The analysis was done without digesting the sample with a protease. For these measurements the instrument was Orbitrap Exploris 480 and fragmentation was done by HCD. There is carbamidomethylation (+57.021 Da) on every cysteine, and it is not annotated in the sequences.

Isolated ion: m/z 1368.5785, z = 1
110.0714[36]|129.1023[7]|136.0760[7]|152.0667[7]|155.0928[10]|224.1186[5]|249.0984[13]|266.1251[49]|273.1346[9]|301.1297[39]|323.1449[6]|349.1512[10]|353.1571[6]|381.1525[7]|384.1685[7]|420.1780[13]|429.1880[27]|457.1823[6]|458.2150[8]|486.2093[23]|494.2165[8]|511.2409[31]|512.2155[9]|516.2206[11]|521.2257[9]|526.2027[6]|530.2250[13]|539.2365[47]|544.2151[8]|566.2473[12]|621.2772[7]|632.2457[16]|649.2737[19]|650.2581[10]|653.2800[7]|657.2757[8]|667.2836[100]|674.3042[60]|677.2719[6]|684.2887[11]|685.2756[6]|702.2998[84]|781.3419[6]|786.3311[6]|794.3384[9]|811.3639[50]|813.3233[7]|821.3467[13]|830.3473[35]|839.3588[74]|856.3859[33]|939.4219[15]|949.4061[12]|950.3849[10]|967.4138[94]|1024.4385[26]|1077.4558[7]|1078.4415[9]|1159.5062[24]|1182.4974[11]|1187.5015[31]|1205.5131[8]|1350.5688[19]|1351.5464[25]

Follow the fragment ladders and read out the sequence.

Neutral precursor mass: 1367.571 Da, from m/z 1368.5785 at charge 1+.

y ions, from the C-terminus, starting at water plus a proton (19.018):
y? 530.2250: +511.2072 = residues left unassigned
y? 667.2836: +137.0586 = H
y? 830.3473: +163.0637 = Y
y? 1182.4974: +352.1501 = residues left unassigned
What remains between the final y ion and the whole peptide (MH+)? 186.08 = W

For the b series, read from the N-terminus and start from a proton (1.007):
b? 539.2365: +538.2292 = residues left unassigned
b? 702.2998: +163.0633 = Y
b? 839.3588: +137.0590 = H
b? 967.4138: +128.0550 = Q
b? 1024.4385: +57.0247 = G
b? 1187.5015: +163.0630 = Y
End of the b ladder to MH+ - H2O: 163.07 = Y

Sequence with mass gaps: W(352.1501 Da)YHQGYY.

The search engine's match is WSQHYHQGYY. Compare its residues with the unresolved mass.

352.1501: SQH, 352.150 by calculation
Calculated mass 1367.568 Da; observed 1367.571 Da.

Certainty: near certain
Interpreted peaks:
* 110.0714 = H immonium
* 136.0760 = Y immonium
* 266.1251 = int QH
* 273.1346 = int HY-CO
* 301.1297 = int HY
* 323.1449 = int HQG
* 349.1512 = int QGY
* 353.1571 = int SQH
* 429.1880 = int QHY
* 486.2093 = int YHQG
* 511.2409 = a4
* 512.2155 = y4-H2O
* 516.2206 = int SQHY
* 530.2250 = y4
* 539.2365 = b4
* 566.2473 = int QHYH
* 650.2581 = y5-NH3
* 667.2836 = y5
* 674.3042 = a5
* 684.2887 = b5-H2O
* 685.2756 = b5-NH3
* 702.2998 = b5
* 811.3639 = a6
* 813.3233 = y6-NH3
* 821.3467 = b6-H2O
* 830.3473 = y6
* 839.3588 = b6
* 939.4219 = a7
* 949.4061 = b7-H2O
* 950.3849 = b7-NH3
* 967.4138 = b7
* 1024.4385 = b8
* 1078.4415 = y8-NH3
* 1159.5062 = a9
* 1182.4974 = y9
* 1187.5015 = b9
* 1350.5688 = precursor-H2O
* 1351.5464 = precursor-NH3